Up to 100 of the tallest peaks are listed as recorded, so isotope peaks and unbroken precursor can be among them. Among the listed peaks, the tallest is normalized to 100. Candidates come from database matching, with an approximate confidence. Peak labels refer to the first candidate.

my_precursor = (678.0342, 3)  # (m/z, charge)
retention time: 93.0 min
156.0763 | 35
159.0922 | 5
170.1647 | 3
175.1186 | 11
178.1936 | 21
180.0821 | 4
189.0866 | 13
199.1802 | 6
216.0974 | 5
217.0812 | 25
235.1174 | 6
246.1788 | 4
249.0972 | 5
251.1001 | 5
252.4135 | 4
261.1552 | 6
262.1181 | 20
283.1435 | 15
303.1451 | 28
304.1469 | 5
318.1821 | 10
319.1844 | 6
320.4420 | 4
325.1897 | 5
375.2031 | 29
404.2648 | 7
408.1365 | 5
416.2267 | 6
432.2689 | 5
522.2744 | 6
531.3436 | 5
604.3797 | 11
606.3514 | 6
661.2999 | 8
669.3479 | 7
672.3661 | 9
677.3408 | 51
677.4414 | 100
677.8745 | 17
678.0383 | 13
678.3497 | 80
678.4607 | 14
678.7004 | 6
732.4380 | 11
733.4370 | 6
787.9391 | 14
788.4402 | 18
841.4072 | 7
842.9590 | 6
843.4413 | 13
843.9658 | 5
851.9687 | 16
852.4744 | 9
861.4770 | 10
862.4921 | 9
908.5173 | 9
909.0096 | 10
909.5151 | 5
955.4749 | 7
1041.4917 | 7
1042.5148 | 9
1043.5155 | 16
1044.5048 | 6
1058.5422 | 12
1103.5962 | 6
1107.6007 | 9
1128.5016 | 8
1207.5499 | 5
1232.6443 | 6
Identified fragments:
175.1186 y1 +R
404.2648 y3 +TK
604.3797 y5 +SL
732.4380 y6 +Q
861.4770 y7 +E
1103.5962 y9 +EI
1232.6443 y10 +E
787.9391 y13++ +TLK
851.9687 y14++ +Q
908.5173 y15++ +I
217.0812 b2 +SE
672.3661 b6
1058.5422 b9 +KEE
842.9590 y14-H2O++
843.4413 y14-NH3++
1041.4917 b9-NH3
189.0866 a2
678.0383 parent+++
733.4370 y6 isotope
788.4402 y13++ isotope
852.4744 y14++ isotope
Sequence: SEIQTLKEEIEQSLTKR 99%
Modifications: none | Calculated monoisotopic mass: 2031.0848 Da | Precursor mass error: -2.0 ppm | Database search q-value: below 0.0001 | From protein: E3 ubiquitin/ISG15 ligase TRIM25 (TRIM25, Q14258) | Species: Homo sapiens

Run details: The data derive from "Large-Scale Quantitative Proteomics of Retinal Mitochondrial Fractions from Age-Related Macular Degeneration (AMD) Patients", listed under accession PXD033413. The sample material stems from Homo sapiens. Sample conditions: material: retinal pigment epithelium, organelle-enriched fraction; clinical group: no AMD (Minnesota Grading System stage 1). Proteins were digested with trypsin. Instrument of acquisition: Orbitrap Fusion Lumos.